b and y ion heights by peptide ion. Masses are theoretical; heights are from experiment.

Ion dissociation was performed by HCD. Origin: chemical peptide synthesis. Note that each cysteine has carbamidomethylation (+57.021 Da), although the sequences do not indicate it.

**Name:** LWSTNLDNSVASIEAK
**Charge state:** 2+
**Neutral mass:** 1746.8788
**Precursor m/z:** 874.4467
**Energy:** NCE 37
#,m/z,Relative,Annotation
1,147.113,34,y1
2,218.150,75,y2
3,300.171,96,b2
4,347.193,50,y3
5,387.203,11,b3
6,460.277,33,y4
7,547.309,75,y5
8,602.293,7,b5
9,618.346,100,y6
10,717.414,30,y7
11,804.446,28,y8
12,918.489,33,y9
13,1033.516,47,y10
14,1146.600,20,y11
15,1260.643,11,y12
16,1361.691,9,y13
17,1448.723,15,y14

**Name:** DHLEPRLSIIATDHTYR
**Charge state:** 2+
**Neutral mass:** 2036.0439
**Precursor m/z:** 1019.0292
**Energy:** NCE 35
#,m/z,Relative,Annotation
1,175.119,22,y1
2,253.093,40,b2
3,338.182,7,y2
4,366.177,18,b3
5,439.230,4,y3
6,495.220,16,b4
7,576.289,100,y4
8,731.388,2,b13^2+
9,771.923,49,y13^2+
10,863.401,4,y7
11,931.973,4,b16^2+
12,961.516,64,y16^2+
13,976.485,4,y8
14,1176.601,4,y10
15,1289.685,7,y11
16,1346.743,13,b12
17,1461.770,24,b13

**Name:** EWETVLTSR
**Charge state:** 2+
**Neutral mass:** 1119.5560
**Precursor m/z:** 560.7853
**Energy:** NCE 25
#,m/z,Relative,Annotation
1,175.119,3,y1
2,262.151,15,y2
3,316.129,16,b2
4,338.703,2,y6^2+
5,363.199,44,y3
6,403.224,2,y7^2+
7,445.172,5,b3
8,476.283,100,y4
9,496.264,4,y8^2+
10,546.219,3,b4
11,575.351,38,y5
12,645.288,2,b5
13,676.399,61,y6
14,805.441,56,y7

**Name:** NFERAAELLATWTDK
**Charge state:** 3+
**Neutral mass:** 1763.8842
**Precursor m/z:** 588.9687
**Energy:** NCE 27
#,m/z,Relative,Annotation
1,147.113,3,y1
2,262.119,4,b2
3,262.140,2,y2
4,325.661,4,y5^2+
5,345.172,4,b6^2+
6,361.179,1,y6^2+
7,363.187,10,y3
8,409.693,18,b7^2+
9,417.721,7,y7^2+
10,466.235,21,b8^2+
11,474.263,2,y8^2+
12,522.777,6,b9^2+
13,549.267,16,y4
14,650.314,47,y5
15,687.872,2,y12^2+
16,689.337,6,b6
17,721.352,100,y6
18,752.394,28,y13^2+
19,818.379,61,b7
20,825.928,9,y14^2+
21,834.436,41,y7
22,931.463,73,b8
23,947.520,9,y8
24,1044.547,7,b9
25,1076.562,1,y9
26,1115.584,1,b10

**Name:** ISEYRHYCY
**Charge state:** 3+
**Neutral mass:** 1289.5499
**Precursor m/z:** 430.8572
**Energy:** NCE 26
#,m/z,Relative,Annotation
1,182.081,3,y1
2,201.123,1,b2
3,342.112,9,y2
4,475.230,1,b7^2+
5,481.203,5,y6^2+
6,505.175,2,y3
7,545.724,6,y7^2+
8,555.245,2,b8^2+
9,589.240,100,y8^2+
10,786.389,1,b6
11,798.335,1,y5
12,961.398,3,y6

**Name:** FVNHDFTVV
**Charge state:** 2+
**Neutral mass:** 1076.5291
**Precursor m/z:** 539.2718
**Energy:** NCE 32
#,m/z,Relative,Annotation
1,118.086,94,y1
2,217.155,49,y2
3,247.144,12,b2
4,431.198,8,b7^2+
5,498.246,22,b4
6,613.273,65,b5
7,760.341,61,b6
8,861.389,100,b7
9,960.457,22,b8

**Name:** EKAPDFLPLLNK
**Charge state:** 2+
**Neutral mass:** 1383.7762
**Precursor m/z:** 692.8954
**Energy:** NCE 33
#,m/z,Relative,Annotation
1,147.113,10,y1
2,258.145,30,b2
3,261.156,28,y2
4,329.182,100,b3
5,374.240,15,y3
6,487.324,3,y4
7,528.808,25,y9^2+
8,541.262,1,b5
9,564.327,9,y10^2+
10,584.377,98,y5
11,628.374,6,y11^2+
12,697.461,14,y6
13,801.414,5,b7
14,844.529,18,y7
15,959.556,13,y8
16,1011.551,4,b9
17,1056.609,97,y9
18,1124.635,3,b10
19,1127.646,36,y10

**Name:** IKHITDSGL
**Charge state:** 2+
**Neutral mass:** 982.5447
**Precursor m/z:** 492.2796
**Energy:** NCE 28
#,m/z,Relative,Annotation
1,132.102,100,y1
2,189.123,99,y2
3,242.186,31,b2
4,276.155,55,y3
5,354.706,10,b6^2+
6,379.245,39,b3
7,391.182,15,y4
8,398.222,27,b7^2+
9,426.732,78,b8^2+
10,435.738,34,y8^2+
11,593.377,26,b5
12,605.314,13,y6
13,708.404,44,b6
14,742.373,60,y7
15,795.436,43,b7
16,852.457,93,b8
17,870.468,48,y8

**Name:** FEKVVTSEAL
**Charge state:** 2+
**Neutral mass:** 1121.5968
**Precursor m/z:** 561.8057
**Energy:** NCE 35
#,m/z,Relative,Annotation
1,132.102,100,y1
2,203.139,69,y2
3,277.118,22,b2
4,332.182,2,y3
5,352.703,1,b6^2+
6,396.219,4,b7^2+
7,405.213,14,b3
8,419.214,1,y4
9,460.740,3,b8^2+
10,504.282,45,b4
11,520.261,2,y5
12,603.350,22,b5
13,704.398,10,b6
14,791.430,12,b7
15,846.493,5,y8
16,920.472,14,b8
17,991.509,5,b9

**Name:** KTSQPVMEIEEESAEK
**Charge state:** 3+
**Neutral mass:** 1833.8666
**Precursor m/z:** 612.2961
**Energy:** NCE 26
#,m/z,Relative,Annotation
1,147.113,8,y1
2,223.124,2,b4^2+
3,271.650,8,b5^2+
4,276.155,3,y2
5,321.184,17,b6^2+
6,347.193,8,y3
7,386.705,6,b7^2+
8,411.180,3,y7^2+
9,434.225,19,y4
10,445.241,37,b4
11,451.226,20,b8^2+
12,467.722,12,y8^2+
13,507.768,7,b9^2+
14,542.293,8,b5
15,563.267,23,y5
16,572.289,2,b10^2+
17,597.763,3,y10^2+
18,641.362,45,b6
19,692.310,56,y6
20,695.824,6,y12^2+
21,772.402,32,b7
22,821.352,100,y7
23,901.445,79,b8
24,934.436,43,y8
25,1014.529,13,b9
26,1063.479,25,y9
27,1143.571,3,b10
28,1194.519,30,y10